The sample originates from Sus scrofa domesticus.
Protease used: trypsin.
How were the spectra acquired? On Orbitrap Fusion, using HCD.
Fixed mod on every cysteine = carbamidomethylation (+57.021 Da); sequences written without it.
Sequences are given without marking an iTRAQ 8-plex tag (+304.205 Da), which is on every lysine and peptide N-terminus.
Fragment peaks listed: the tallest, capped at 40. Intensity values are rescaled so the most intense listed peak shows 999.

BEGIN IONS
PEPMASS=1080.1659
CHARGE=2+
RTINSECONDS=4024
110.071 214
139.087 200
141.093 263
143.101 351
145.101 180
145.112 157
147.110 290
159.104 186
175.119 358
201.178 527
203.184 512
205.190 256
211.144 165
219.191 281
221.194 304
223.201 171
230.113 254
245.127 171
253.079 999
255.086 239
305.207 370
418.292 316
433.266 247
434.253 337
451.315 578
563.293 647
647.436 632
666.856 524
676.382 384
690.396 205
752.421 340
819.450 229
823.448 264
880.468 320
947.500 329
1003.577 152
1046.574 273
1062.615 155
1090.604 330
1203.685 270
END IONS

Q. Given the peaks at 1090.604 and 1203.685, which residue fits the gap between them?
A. Gap of 113.081 observed, consistent with residue mass 113.084 for leucine or isoleucine (L/I).

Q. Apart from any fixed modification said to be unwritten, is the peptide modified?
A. The answer is no.

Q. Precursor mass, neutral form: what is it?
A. Result 2158.317 Da; calc: (m/z − 1.00728) × 2.

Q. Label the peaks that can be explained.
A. y1 = 451.315; y3 = 647.436; b1 = 434.253; b2 = 563.293; b3 = 676.382; b4 = 823.448; b5 = 880.468; b7 = 1090.604; b8 = 1203.685; a7 = 1062.615

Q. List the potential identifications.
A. EEIFGPILPIVPVK (prob. 99%)

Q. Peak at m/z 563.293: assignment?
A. At m/z 563.293: b2, corresponding to the first 2 residues (EE), charge 1+.